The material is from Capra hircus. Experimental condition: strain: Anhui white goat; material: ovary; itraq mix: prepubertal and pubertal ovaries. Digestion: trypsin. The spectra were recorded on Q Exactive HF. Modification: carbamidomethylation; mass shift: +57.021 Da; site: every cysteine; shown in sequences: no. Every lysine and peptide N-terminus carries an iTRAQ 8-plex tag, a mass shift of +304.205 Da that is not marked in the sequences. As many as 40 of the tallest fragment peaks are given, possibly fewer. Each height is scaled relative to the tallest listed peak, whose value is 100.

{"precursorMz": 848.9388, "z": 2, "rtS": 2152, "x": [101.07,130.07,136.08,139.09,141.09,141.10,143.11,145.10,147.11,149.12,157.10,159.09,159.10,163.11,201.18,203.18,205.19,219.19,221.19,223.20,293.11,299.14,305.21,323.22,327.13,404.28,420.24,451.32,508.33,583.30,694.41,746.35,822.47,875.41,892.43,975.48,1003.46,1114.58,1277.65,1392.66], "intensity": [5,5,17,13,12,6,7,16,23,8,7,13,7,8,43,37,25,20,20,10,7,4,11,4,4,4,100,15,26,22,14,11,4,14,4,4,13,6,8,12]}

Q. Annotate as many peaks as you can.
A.
  101.07 immonium Q
  136.08 immonium Y
  159.09 immonium W
  299.14 int(YY-CO)
  327.13 int(YY)
  420.24 b1
  451.32 y1
  508.33 y2
  583.30 b2
  694.41 y3
  746.35 b3
  822.47 y4
  875.41 b4
  1003.46 b5
  1114.58 y6
  1277.65 y7

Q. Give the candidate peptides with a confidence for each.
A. N(deam)YYEQWGK
Posterior probability: 99%

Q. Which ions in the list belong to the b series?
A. b1, b2, b3, b4 and b5.